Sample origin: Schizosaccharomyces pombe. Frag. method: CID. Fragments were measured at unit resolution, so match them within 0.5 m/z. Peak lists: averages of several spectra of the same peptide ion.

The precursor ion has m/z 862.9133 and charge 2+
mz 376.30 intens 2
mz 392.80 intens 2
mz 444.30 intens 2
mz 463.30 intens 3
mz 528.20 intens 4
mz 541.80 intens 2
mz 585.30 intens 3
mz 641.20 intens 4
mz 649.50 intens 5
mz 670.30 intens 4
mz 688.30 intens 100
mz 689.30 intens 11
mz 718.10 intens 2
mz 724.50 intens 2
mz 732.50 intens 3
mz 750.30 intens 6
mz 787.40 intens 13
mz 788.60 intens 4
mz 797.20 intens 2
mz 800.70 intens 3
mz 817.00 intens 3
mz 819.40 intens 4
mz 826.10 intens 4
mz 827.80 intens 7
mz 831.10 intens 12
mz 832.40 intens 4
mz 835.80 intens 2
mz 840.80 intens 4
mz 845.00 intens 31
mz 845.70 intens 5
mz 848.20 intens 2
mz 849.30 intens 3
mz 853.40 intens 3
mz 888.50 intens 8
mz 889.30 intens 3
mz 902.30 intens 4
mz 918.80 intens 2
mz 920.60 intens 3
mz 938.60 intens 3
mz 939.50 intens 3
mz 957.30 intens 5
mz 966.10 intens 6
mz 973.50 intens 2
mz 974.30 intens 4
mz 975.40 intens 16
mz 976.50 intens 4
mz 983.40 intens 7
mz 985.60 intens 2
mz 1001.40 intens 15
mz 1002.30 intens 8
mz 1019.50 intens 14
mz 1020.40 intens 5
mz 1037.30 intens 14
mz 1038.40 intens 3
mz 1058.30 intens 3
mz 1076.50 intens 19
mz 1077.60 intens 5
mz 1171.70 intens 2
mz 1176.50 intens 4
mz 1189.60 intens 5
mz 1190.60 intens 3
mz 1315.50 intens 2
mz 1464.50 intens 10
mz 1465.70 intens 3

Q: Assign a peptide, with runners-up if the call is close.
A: LM[Oxidation]DC[Carbamidomethyl]LTSTVPQASSAK 99%

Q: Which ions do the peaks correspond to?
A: y5+ at 463.30; y7+ at 688.30; y8+ at 787.40; y9+ at 888.50; y10+ at 975.40; y11+ at 1076.50; y12+ at 1189.60; y14+ at 1464.50; b6+ at 750.30; b9+ at 1037.30; y7-H2O+ at 670.30; b7-H2O+ at 819.40; b9-H2O+ at 1019.50; b12-H2O+ at 1315.50; y7+ isotope at 689.30; y8+ isotope at 788.60; y10+ isotope at 976.50; b9-H2O+ isotope at 1020.40; b9+ isotope at 1038.40; y11+ isotope at 1077.60; y12+ isotope at 1190.60; y14+ isotope at 1465.70

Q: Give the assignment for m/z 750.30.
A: m/z 750.30 is identified as b6+, representing the first 6 residues (LMDCLT), charge 1+.

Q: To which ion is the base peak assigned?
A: m/z 688.30: y7+, the last 7 residues (PQASSAK), charge 1+.

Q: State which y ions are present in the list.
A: y5, y7, y8, y9, y10, y11, y12 and y14.

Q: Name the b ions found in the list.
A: b6 and b9.